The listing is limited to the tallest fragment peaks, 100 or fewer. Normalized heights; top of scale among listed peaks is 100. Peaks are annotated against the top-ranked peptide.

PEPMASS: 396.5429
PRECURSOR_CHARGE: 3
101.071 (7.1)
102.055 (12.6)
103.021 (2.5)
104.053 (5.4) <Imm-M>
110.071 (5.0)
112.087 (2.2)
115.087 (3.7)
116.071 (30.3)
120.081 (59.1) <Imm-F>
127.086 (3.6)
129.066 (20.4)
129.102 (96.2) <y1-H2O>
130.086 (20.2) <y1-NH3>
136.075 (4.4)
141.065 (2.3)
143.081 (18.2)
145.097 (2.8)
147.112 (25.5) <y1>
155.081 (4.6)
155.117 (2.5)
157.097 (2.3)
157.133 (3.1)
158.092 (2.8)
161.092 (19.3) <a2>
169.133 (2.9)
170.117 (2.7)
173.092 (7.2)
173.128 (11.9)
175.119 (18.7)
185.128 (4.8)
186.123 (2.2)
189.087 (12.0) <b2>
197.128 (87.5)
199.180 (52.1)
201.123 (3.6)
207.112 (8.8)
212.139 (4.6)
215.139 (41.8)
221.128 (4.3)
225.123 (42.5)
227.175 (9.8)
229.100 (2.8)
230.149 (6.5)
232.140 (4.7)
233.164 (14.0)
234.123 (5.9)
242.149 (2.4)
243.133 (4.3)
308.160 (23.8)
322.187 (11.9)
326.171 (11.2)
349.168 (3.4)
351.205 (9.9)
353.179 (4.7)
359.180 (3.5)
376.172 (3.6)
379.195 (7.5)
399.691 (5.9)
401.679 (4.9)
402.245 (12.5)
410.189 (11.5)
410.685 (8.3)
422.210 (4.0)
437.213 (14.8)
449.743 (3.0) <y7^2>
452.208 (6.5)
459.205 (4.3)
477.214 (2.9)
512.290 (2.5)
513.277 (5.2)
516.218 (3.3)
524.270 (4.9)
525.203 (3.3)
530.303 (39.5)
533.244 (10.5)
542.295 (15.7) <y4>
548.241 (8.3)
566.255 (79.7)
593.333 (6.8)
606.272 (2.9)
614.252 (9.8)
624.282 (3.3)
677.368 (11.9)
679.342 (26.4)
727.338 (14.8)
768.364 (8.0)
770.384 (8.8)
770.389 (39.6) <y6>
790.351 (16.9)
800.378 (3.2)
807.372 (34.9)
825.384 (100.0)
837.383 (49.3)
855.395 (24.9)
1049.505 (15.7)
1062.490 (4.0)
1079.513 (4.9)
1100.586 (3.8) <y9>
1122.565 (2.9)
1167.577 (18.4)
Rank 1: STTKPMFTFK
Posterior probability: 90%
Not ruled out: none
PTMs: none | Molecular formula: C55H86N12O15S | Theoretical neutral mass: 1186.6056 Da | Error: +1.0 ppm | Organism: Homo sapiens

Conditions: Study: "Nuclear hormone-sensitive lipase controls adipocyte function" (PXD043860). Sampled organism(s): Homo sapiens. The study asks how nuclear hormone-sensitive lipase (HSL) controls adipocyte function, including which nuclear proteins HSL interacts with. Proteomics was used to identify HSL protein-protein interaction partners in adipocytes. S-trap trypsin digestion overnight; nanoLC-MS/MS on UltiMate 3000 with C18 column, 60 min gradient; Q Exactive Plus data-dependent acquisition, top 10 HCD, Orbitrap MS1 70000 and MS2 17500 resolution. Digestion was done with trypsin. Fragments with a clear isotope pattern were recalculated as singly charged ions.